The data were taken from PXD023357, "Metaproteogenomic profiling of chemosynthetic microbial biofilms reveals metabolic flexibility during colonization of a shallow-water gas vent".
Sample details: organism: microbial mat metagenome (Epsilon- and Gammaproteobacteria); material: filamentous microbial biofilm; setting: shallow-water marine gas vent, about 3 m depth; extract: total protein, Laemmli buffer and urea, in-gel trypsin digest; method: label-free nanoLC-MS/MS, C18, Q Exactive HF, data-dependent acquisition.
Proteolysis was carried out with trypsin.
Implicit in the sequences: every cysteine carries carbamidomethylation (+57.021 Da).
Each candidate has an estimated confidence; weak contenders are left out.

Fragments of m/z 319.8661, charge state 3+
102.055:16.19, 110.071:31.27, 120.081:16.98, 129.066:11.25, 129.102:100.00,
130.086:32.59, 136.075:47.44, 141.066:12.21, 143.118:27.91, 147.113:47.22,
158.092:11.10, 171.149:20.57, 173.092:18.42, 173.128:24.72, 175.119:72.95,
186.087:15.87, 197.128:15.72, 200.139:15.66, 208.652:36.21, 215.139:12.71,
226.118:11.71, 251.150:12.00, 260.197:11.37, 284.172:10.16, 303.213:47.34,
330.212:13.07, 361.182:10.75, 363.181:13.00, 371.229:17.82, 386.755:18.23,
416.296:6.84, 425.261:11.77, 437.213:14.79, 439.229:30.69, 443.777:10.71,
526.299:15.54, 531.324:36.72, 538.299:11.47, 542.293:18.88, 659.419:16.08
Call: ANLKDIKR - near certain
Modifications: none
Precursor error: -0.3 ppm
Backbone bonds with an ion: 7 of 7
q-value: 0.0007
Measured neutral mass: 956.576 Da
Residues the ladder does not order: none
Interpreted peaks:
158.09 a2
175.12 y1
186.09 b2
200.14 y3-NH3 2+
208.65 y3 2+
303.21 y2
330.21 y5 2+
386.76 y6 2+
416.30 y3
443.78 y7 2+
531.32 y4
542.29 b5
659.42 y5